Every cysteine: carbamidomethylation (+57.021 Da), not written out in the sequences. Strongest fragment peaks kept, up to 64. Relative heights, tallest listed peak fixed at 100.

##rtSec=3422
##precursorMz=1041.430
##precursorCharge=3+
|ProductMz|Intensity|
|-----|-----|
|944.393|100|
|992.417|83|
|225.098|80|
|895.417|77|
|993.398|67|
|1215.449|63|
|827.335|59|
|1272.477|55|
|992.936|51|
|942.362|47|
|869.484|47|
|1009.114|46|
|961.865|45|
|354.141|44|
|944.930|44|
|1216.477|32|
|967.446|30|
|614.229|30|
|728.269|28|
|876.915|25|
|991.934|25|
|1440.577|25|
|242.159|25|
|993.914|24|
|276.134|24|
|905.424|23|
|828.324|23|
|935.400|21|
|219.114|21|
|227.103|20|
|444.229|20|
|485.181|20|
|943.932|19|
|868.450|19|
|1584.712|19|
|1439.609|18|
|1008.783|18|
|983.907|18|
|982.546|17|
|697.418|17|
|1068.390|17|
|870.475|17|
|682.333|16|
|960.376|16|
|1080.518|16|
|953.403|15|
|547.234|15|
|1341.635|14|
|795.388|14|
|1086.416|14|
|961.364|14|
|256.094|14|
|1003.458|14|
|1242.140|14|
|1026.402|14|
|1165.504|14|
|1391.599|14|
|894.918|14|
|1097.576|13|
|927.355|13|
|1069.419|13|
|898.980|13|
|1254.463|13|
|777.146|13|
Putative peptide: SHEMENVDSGEGPANEDEDIGDDS[+79.9663]MK[+4.0251]VK[+4.0251] (almost certain)
PTMs: phosphorylation on S24, a SILAC label on K26 and a SILAC label on K28; Molecular formula: C120H181[2H]8N34O57PS2; Calculated mass: 3121.2617 Da; Explained intensity: 43%; Protein match: Zinc finger protein Aiolos (IKZF3, Q9UKT9); Organism: Homo sapiens; Precursor neutral mass: 3121.268 Da; Order not fixed by the main ion series: S1-H2, S9-G10, P13-A14, N15-E16, D17-D19, G21-D22, D23-K28
Annotated peaks: 225.098 = b2, 354.141 = b3, 485.181 = b4, 614.229 = b5, 697.418 = y6-H3PO4, 728.269 = b6, 795.388 = y6, 827.335 = b7, 876.915 = y16-H3PO4²⁺, 905.424 = y17-H3PO4²⁺, 942.362 = b8, 967.446 = y8, 982.546 = y9-H3PO4, 1008.783 = precursor-H3PO4³⁺, 1009.114 = precursor-H3PO4³⁺ iso1, 1068.390 = b10-H2O, 1069.419 = b20-H2O²⁺, 1080.518 = y9, 1086.416 = b10, 1097.576 = y10-H3PO4, 1215.449 = b11, 1254.463 = b12-H2O, 1272.477 = b12, 1341.635 = y12-H3PO4, 1439.609 = y12, 1440.577 = b14, 1584.712 = y14-H3PO4

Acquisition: Species sampled: Homo sapiens. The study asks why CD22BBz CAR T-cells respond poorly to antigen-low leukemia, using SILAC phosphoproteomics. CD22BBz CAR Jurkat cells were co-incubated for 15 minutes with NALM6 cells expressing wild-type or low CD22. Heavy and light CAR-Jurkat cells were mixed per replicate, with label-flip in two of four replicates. Sample details: strain: Jurkat (CD22BBz CAR clone) co-incubated with NALM6; material: cells; time: 15 min co-incubation; extract: phosphopeptides (TiO2 and Fe-NTA enrichment); fraction: high pH fraction 5. Enzyme used for proteolysis: trypsin. Instrument: Q Exactive HF-X (fragmentation by HCD).